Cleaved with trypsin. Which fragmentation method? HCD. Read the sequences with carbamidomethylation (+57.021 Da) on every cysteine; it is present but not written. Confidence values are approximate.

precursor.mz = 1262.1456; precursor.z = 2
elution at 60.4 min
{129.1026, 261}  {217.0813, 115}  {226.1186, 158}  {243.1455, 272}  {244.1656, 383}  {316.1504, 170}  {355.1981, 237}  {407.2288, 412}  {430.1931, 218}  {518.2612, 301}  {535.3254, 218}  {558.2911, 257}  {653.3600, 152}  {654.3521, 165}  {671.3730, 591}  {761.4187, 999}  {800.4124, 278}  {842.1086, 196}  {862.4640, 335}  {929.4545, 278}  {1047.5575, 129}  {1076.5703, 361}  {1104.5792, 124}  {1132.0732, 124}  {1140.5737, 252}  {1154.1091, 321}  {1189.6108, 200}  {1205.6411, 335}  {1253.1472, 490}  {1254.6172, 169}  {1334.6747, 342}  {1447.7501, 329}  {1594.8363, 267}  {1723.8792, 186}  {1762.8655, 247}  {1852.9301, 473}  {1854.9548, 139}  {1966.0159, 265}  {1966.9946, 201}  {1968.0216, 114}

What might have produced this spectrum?
TDVNKIEEFLEETLTPEKYPK (prob. 0.99)

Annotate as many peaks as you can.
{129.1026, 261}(y1-18)  {217.0813, 115}(b2)  {226.1186, 158}(none)  {243.1455, 272}(int NK)  {244.1656, 383}(y2)  {316.1504, 170}(b3)  {355.1981, 237}(int PEK)  {407.2288, 412}(y3)  {430.1931, 218}(b4)  {518.2612, 301}(int PEKY)  {535.3254, 218}(y4)  {558.2911, 257}(b5)  {653.3600, 152}(b6-18)  {654.3521, 165}(b6-17)  {671.3730, 591}(b6)  {761.4187, 999}(y6)  {800.4124, 278}(b7)  {842.1086, 196}(none)  {862.4640, 335}(y7)  {929.4545, 278}(b8)  {1047.5575, 129}(y17^2+)  {1076.5703, 361}(none)  {1104.5792, 124}(y18^2+)  {1132.0732, 124}(b19-17^2+)  {1140.5737, 252}(b19^2+)  {1154.1091, 321}(y19^2+)  {1189.6108, 200}(b10)  {1205.6411, 335}(y10)  {1253.1472, 490}(precursor-18^2+)  {1254.6172, 169}(none)  {1334.6747, 342}(y11)  {1447.7501, 329}(y12)  {1594.8363, 267}(y13)  {1723.8792, 186}(y14)  {1762.8655, 247}(b15)  {1852.9301, 473}(y15)  {1854.9548, 139}(none)  {1966.0159, 265}(y16)  {1966.9946, 201}(none)  {1968.0216, 114}(none)

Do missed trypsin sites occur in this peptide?
Total missed: 2 (after K5 and K18).